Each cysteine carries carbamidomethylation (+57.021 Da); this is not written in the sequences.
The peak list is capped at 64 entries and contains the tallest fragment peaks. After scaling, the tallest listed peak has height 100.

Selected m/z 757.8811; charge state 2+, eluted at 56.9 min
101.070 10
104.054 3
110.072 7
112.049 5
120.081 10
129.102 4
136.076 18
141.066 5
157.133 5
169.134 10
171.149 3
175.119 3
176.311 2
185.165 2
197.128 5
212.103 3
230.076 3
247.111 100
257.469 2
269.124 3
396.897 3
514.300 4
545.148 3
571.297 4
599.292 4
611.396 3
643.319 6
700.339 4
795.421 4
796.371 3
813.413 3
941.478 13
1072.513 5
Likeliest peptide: YLGGAHTLQMPVPM (prob. 85%)
Formula: C68H107N17O18S2; Error: +3.6 ppm; Bond coverage: 6 of 13; Order not fixed by the main ion series: Y1-H6, P11-V12, P13-M14
Marked peaks:
101.070 10 imm Q
104.054 3 imm M
110.072 7 imm H
112.049 5 ?
120.081 10 ?
129.102 4 ?
136.076 18 imm Y
141.066 5 ?
157.133 5 ?
169.134 10 int PV-CO
171.149 3 ?
175.119 3 ?
176.311 2 ?
185.165 2 ?
197.128 5 int PV
212.103 3 ?
230.076 3 ?
247.111 100 y2
257.469 2 ?
269.124 3 ?
396.897 3 ?
514.300 4 ?
545.148 3 ?
571.297 4 a6
599.292 4 b6
611.396 3 ?
643.319 6 ?
700.339 4 b7
795.421 4 b8-H2O
796.371 3 ?
813.413 3 b8
941.478 13 b9
1072.513 5 b10

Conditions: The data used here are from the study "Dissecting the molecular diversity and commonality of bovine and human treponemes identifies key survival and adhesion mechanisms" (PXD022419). Sample details: organism: Treponema pedis; material: cell pellet. Proteins were subjected to digestion with trypsin. The mass spectrometer used for acquisition was Q Exactive.